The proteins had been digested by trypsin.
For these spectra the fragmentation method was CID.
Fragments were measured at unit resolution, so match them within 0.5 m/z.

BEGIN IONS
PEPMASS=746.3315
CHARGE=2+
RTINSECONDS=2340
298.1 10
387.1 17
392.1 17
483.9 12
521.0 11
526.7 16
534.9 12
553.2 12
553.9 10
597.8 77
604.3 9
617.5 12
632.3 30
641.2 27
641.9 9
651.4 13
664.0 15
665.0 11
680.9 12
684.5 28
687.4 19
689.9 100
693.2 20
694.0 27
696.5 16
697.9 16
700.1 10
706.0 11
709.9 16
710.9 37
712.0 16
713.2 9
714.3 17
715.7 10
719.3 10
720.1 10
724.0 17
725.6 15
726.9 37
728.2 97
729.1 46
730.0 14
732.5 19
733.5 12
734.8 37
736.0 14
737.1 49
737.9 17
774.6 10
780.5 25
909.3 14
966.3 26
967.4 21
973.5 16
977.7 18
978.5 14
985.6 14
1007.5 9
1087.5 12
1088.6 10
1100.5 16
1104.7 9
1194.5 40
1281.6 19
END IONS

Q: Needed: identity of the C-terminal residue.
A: Residue: arginine (R).

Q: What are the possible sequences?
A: IPSPMGESSVDC(+57.02)GR
P(correct): 0.99

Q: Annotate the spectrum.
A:
| m/z | ion |
|---|---|
| 298.1 | b3 |
| 392.1 | y3 |
| 483.9 | y9²⁺ |
| 597.8 | y11²⁺ |
| 689.9 | y13²⁺ |
| 693.2 | y6 |
| 737.1 | precursor-H2O²⁺ |
| 780.5 | y7 |
| 909.3 | y8 |
| 966.3 | y9 |
| 985.6 | b10 |
| 1100.5 | b11 |
| 1194.5 | y11 |
| 1281.6 | y12 |

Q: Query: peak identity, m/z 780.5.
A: mz=780.5; ion=y7; description=the last 7 residues (SSVDCGR), charge 1+

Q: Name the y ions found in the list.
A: y3, y6, y7, y8, y9, y11, y12 and y13.

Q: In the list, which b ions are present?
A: b3, b10 and b11.